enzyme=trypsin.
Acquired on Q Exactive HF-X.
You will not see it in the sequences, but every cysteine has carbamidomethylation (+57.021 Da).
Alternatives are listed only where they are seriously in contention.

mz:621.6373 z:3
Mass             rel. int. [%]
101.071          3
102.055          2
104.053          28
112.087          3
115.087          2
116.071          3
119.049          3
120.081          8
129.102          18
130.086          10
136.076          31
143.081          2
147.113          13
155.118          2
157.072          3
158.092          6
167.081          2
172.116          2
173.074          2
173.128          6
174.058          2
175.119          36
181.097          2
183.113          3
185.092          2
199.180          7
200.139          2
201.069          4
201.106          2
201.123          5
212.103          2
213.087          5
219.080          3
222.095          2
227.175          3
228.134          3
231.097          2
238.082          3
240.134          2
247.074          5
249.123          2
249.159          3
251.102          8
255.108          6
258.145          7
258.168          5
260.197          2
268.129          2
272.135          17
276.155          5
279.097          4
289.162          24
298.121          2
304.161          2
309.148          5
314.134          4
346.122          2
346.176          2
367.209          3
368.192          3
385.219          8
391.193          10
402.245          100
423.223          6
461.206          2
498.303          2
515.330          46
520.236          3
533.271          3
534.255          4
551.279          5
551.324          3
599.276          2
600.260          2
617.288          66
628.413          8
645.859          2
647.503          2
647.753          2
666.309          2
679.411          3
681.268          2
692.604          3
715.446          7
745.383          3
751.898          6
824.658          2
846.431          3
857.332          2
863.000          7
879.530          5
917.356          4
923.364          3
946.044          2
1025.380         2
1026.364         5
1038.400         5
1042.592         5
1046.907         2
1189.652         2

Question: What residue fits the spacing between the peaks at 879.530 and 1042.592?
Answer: gap=163.062; residue=tyrosine (Y); residue mass=163.063

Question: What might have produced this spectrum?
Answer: MDNPDTFYSLKYQIK (99%)

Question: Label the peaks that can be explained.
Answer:
ion	m/z
Q immonium	101.07
M immonium	104.05
F immonium	120.08
y1-H2O	129.10
y1-NH3	130.09
Y immonium	136.08
y1	147.11
a2	219.08
b2	247.07
y2	260.20
y4	551.32
y10²⁺	645.86
y5	679.41
y12²⁺	751.90
y7	879.53
y8	1042.59
y9	1189.65

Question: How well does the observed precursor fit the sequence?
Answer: Expected m/z 621.6380; deviation -1.1 ppm.

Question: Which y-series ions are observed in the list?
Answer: y1, y2, y4, y5, y7, y8, y9, y10 and y12.

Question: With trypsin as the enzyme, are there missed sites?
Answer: 1, on the C-terminal side of K11.

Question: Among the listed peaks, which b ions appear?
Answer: b2.